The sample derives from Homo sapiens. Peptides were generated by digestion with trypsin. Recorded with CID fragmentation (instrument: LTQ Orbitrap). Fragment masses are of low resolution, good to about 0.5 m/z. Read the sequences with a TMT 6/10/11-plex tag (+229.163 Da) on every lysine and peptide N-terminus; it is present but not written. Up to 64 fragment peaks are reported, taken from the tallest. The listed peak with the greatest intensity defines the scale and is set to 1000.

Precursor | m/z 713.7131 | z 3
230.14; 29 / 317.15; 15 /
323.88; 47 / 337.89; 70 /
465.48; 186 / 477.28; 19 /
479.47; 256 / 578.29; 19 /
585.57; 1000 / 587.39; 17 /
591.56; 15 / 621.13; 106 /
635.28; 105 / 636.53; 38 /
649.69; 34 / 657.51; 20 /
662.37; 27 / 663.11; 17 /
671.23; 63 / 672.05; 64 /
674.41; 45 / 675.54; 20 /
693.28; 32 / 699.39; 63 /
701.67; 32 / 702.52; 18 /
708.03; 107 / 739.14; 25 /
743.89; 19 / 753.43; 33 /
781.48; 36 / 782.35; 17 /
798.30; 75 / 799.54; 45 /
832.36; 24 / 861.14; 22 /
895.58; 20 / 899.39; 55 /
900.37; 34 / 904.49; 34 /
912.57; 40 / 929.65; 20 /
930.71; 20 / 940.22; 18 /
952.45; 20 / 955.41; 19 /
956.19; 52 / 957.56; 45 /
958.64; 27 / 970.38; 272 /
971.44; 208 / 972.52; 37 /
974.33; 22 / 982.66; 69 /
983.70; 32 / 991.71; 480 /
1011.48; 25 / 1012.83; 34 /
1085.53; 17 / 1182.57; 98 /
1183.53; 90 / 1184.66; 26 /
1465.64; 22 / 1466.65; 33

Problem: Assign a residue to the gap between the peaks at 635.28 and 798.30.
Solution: The gap comes to 163.02. The residue that fits is tyrosine (Y), residue mass 163.06.

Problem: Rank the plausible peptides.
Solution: SKPWPDATYGTGSASR
Confidence: confident, 99%

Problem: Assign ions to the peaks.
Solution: 585.57 is b6^2+, 970.38 is y10, 479.47 is b4^2+, 971.44 is y10 isotope, 708.03 is prec-18^3+, 621.13 is b7^2+, 635.28 is y7, 1182.57 is y12, 1183.53 is y12 isotope, 798.30 is y8, 337.89 is b2^2+, 899.39 is y9, 957.56 is b4, 674.41 is b2, 781.48 is b10^2+, 900.37 is y9 isotope, 958.64 is b4 isotope, 662.37 is b8-18^2+, 1465.64 is y14, 952.45 is y10-18, 675.54 is b2 isotope, 578.29 is y6, 1085.53 is y11, 317.15 is b1

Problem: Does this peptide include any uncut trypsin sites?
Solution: Zero.

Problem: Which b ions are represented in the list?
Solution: b1, b2, b4, b6, b7 and b10.

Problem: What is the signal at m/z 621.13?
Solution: At m/z 621.13 the ion is b7^2+, which denotes the first 7 residues (SKPWPDA), charge 2+.

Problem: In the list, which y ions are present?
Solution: y6, y7, y8, y9, y10, y11, y12 and y14.